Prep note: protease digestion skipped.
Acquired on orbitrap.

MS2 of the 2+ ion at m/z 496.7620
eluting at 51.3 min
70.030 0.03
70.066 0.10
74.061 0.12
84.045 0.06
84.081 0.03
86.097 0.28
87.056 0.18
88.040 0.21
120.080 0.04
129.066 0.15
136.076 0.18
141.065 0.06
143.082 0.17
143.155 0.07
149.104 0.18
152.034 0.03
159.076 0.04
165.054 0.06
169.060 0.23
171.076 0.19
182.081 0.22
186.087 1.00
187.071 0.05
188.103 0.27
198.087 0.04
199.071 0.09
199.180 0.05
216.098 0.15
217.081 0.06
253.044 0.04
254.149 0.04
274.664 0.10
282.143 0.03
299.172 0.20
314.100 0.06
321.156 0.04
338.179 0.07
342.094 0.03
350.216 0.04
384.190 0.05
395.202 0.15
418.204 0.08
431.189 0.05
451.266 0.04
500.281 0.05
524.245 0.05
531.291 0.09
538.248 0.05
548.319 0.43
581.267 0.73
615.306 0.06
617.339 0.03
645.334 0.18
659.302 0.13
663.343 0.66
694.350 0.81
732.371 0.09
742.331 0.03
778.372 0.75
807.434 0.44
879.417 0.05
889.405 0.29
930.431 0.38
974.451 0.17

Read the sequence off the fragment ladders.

Precursor (2+) at m/z 496.7620: neutral mass 991.509 Da.

y-ion ladder, read starting at the C-terminus, from H2O plus a proton (19.018):
y1 182.081: +163.063 = Y
y2 338.179: +156.098 = R
y3 395.202: +57.023 = G
y4 524.245: +129.043 = E
y5 581.267: +57.022 = G
y6 694.350: +113.083 = L/I
y7 807.434: +113.084 = L/I
Step from the last y ion to MH+: 185.08 = tentatively A + N, or G + Q, order unknown

b ladder from the N-terminus, baseline proton = 1.007:
b2 186.087: +185.080 = tentatively A + N, or G + Q, order unknown
b3 299.172: +113.085 = L/I

These singly charged ions give only part of the sequence: [185.080]LLGEGRY. Any L could be I.

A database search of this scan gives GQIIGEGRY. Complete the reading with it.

GQ accounts for the 185.080 gap (calc. 185.080).
Peptide mass: 991.509 Da (calculated).

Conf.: 99%
Ion assignments:
| m/z | ion |
|---|---|
| 186.087 | b2 |
| 694.350 | y6 |
| 581.267 | y5 |
| 807.434 | y7 |
| 86.097 | imm L/I |
| 169.060 | b2-NH3 |
| 182.081 | y1 |
| 299.172 | b3 |
| 136.076 | imm Y |
| 395.202 | y3 |
| 338.179 | y2 |
| 84.045 | imm E-H2O |
| 524.245 | y4 |
| 187.071 | internal GE |
| 451.266 | b5-H2O |
| 321.156 | y2-NH3 |
| 159.076 | internal GE-CO |
| 282.143 | b3-NH3 |